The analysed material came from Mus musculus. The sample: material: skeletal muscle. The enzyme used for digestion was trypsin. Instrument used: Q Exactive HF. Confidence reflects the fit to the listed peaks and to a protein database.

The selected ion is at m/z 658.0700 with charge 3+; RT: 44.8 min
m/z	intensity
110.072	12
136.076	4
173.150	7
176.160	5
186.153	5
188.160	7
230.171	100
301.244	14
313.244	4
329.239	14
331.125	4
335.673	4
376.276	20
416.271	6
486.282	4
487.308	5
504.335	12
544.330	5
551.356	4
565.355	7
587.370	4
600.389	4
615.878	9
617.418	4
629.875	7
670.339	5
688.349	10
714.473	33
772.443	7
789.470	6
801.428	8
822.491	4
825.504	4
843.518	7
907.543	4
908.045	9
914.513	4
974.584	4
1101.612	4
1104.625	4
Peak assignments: 230.171 [whole tag]; 714.473 [y4]; 376.276 [y1]; 301.244 [a1]; 329.239 [b1]; 504.335 [y2]; 565.355 [b6 2+]; 629.875 [b7 2+]; 843.518 [y5]; 772.443 [b5]; 416.271 [b2]; 544.330 [b3]; 487.308 [y2-NH3]; 600.389 [y3-NH3]; 822.491 [y10 2+]; 825.504 [y5-H2O]; 617.418 [y3]; 331.125 [int(SQD)]
Candidate sequences:
1) (+229.16)-VSQDLK(+229.16)EPLQK(+229.16) (confidence 90%)
Modifications: a TMT 6/10/11-plex tag on the N-terminus, a TMT 6/10/11-plex tag on K6 and a TMT 6/10/11-plex tag on K11
Precursor error: -4.6 ppm
Share of listed intensity explained: 67%
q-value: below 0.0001
From protein: Bcl-2-like protein 13 (Bcl2l13, P59017)
Residues: 108-118
Order taken from the database: D4-L5